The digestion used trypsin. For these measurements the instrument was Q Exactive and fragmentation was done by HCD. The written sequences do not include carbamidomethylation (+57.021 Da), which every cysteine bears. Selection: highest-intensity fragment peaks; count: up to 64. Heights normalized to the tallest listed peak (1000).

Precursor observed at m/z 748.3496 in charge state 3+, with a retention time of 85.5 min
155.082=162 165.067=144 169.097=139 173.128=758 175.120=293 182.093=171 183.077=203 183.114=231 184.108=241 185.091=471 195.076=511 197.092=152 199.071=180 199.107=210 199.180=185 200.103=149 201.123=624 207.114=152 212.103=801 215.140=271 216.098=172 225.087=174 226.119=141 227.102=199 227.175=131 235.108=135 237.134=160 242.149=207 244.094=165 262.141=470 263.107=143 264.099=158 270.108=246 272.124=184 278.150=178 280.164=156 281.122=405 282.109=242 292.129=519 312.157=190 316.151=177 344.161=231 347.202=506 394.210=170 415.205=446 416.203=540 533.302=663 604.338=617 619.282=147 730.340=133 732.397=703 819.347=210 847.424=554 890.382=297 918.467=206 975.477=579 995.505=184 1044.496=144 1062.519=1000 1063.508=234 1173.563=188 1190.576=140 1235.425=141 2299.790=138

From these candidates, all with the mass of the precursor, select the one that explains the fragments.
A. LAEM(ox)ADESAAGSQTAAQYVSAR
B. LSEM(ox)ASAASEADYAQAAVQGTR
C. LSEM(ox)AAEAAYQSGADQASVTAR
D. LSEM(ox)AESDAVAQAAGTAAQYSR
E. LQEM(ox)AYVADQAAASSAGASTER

LSEM(ox)AAEAAYQSGADQASVTAR (C). b and y ion matches: 1 for A, 2 for B, 14 for C, 3 for D and 2 for E.

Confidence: confident
Ions assigned:
| m/z | ion |
|---|---|
| 1062.519 | y11 |
| 173.128 | a2 |
| 732.397 | y7 |
| 533.302 | y5 |
| 201.123 | b2 |
| 604.338 | y6 |
| 975.477 | y10 |
| 847.424 | y8 |
| 292.129 | int YQ |
| 347.202 | y3 |
| 415.205 | y8-H2O 2+ |
| 890.382 | b9 |
| 175.120 | y1 |
| 183.114 | b2-H2O |
| 819.347 | b8 |
| 918.467 | y9 |
| 312.157 | b3-H2O |
| 1173.563 | y12-NH3 |
| 272.124 | int AAE |
| 216.098 | int QS |
| 244.094 | int DQ |
| 207.114 | int AY-CO |
| 200.103 | int QA |
| 619.282 | b6 |
| 1044.496 | y11-H2O |
| 1190.576 | y12 |
| 235.108 | int AY |